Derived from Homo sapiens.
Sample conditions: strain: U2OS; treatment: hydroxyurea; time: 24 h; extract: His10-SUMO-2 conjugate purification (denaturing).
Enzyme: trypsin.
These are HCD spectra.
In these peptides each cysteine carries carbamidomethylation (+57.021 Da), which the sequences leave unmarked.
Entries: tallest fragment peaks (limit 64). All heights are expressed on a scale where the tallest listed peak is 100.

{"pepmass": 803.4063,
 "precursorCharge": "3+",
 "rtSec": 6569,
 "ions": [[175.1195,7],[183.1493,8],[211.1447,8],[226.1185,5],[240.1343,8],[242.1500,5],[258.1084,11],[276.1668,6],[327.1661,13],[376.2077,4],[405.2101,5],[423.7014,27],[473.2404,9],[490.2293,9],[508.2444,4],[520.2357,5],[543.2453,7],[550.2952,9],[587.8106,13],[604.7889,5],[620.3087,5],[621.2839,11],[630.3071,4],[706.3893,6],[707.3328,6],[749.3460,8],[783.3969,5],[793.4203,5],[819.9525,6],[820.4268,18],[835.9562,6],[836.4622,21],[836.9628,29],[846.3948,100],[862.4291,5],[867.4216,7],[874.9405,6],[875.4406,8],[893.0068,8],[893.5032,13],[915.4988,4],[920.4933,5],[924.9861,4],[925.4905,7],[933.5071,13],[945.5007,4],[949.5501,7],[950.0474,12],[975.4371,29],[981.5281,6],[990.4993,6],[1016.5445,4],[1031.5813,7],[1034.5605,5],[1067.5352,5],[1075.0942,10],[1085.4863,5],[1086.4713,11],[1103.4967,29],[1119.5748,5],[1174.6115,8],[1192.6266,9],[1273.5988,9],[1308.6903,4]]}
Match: PLFDFSLITTGIQEPQTDETR
Conf.: very strong, 99%
Could also be: n/a
PTMs: none; Precursor mass error: +2.6 ppm; Intensity explained: 60%; Protein match: Zinc finger protein 106 (ZNF106, Q9H2Y7); Taxon: Homo sapiens; Precursor neutral mass: 2407.197 Da; Order not shown by the fragments: P1-L2, F3-D4
Peak identities:
mz,ion
175.1195,y1
183.1493,a2
211.1447,b2
226.1185,internal-PQ
242.1500,internal-IQ
258.1084,internal-QE
276.1668,y2
327.1661,internal-PQT
405.2101,y3
423.7014,y7++
473.2404,b4
520.2357,y4
543.2453,y9-H2O++
620.3087,b5
621.2839,y5
707.3328,b6
749.3460,y6
820.4268,b7
846.3948,y7
915.4988,b8-H2O
933.5071,b8
975.4371,y8
1016.5445,b9-H2O
1034.5605,b9
1085.4863,y9-H2O
1086.4713,y9-NH3
1103.4967,y9
1174.6115,b11-H2O
1192.6266,b11
1273.5988,y11